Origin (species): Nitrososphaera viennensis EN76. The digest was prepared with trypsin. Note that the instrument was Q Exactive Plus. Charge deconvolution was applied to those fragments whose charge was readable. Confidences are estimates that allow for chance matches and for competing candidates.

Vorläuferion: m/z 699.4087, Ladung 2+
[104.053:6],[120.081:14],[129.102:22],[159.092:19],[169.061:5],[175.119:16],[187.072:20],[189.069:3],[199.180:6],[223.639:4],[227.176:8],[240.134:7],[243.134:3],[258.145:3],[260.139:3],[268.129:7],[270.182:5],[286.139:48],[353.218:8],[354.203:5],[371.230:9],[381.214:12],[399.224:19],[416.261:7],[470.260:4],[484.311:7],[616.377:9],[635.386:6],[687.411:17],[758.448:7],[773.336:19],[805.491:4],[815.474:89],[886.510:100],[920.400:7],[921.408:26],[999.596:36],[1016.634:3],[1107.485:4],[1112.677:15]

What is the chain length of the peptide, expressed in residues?
It contains 15 residues.

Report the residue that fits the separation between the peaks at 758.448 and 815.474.
The interval measures 57.026 and matches glycine (G), residue mass 57.021.

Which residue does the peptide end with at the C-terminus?
Arginine, symbol R.

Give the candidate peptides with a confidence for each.
EGVLLAGAASLGALR (99%)

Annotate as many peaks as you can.
169.061 b2-H2O+, 175.119 y1+, 187.072 b2+, 199.180 LL-CO internal, 227.176 LL internal, 258.145 a3+, 268.129 b3-H2O+, 270.182 GVL internal, 286.139 b3+, 371.230 a4+, 381.214 b4-H2O+, 399.224 b4+, 416.261 y4+, 616.377 y6+, 687.411 y7+, 758.448 y8+, 815.474 y9+, 886.510 y10+, 999.596 y11+, 1112.677 y12+

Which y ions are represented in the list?
y1, y4, y6, y7, y8, y9, y10, y11 and y12.

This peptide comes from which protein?
Putative TfuA domain-containing protein (NVIE_013970, A0A060HR31), residues 73 to 87.

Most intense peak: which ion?
m/z 886.510 = y10+; the last 10 residues (AGAASLGALR), charge 1+.